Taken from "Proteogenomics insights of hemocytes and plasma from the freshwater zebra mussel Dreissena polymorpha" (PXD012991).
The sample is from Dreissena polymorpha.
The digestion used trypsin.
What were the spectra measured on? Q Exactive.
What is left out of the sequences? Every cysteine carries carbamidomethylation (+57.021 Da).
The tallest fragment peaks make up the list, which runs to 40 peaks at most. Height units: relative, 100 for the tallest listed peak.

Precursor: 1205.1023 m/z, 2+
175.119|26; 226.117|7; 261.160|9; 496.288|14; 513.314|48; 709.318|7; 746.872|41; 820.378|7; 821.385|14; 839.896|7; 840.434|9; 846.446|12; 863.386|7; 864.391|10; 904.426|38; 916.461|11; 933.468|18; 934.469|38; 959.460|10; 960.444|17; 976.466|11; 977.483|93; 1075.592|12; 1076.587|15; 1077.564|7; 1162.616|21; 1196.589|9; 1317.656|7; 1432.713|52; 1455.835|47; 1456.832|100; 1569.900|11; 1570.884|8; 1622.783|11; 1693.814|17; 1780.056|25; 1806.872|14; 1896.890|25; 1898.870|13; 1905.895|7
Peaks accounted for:
175.119,y1
513.314,y4
846.446,y7
977.483,y8
746.872,y12++
904.426,y15++
261.160,b2
1432.713,b12
1896.890,b16
496.288,y4-NH3
1196.589,p-NH3++
226.117,internal PQ
Top candidate: FLILDEADRMLDMGFEPQIR
How sure: probable
Close rivals: none close
Monoisotopic mass: 2408.1868 Da; Mass error: +1.3 ppm; Intensity explained: 44%; Bond coverage: 7 of 19; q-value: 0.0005; From protein: RNA helicase (DPMN_135998, A0A9D4JDD9); Protein positions: 457-476; Organism: Dreissena polymorpha; Measured neutral mass: 2408.190 Da